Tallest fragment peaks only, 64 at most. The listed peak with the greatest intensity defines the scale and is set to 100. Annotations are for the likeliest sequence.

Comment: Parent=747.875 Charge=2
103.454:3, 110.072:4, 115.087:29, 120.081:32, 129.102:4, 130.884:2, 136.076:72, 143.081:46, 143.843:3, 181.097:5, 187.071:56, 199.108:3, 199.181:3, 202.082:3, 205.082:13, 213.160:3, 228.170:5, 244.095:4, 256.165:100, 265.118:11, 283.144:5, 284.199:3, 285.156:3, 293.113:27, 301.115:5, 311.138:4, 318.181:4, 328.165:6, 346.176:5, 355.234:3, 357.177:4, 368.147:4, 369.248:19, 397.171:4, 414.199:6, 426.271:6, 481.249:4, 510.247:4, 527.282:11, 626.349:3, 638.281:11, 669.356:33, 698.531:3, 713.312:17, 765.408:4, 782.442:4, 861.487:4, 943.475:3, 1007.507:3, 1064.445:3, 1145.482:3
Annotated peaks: y2 (205.08), y3 (368.15), y6 (713.31), b1 (143.08), b2 (256.17), b3 (369.25), b4 (426.27), b6 (669.36), b7 (782.44), y2-H2O (187.07), b7-NH3 (765.41), b8-H2O (861.49), a1 (115.09), a2 (228.17), PT-H2O internal (181.10), PT internal (199.11), NE internal (244.10), YE-CO internal (265.12), FY-CO internal (283.14), ILG internal (284.20), LGN internal (285.16), YE internal (293.11), GNE internal (301.12), FY internal (311.14), PTF-H2O internal (328.17), PTF internal (346.18), NEL internal (357.18), LGNE internal (414.20), PTFYE internal (638.28), F immonium (120.08), Y immonium (136.08)
Proposed sequence: [Carbamyl]-VILGNELPTFYEG (confidence 0.90)
Calculated monoisotopic mass: 1493.7402 Da
Bonds covered: 8 of 12
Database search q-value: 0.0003
Protein: Proteasome subunit beta (NEMVEDRAFT_v1g101124, A7S1L2)
Location: 185-197
Organism: Nematostella vectensis

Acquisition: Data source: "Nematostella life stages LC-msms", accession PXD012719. Material from Nematostella vectensis was analysed. Proteolysis: trypsin. Instrument used: Q Exactive. Fragmentation used: HCD.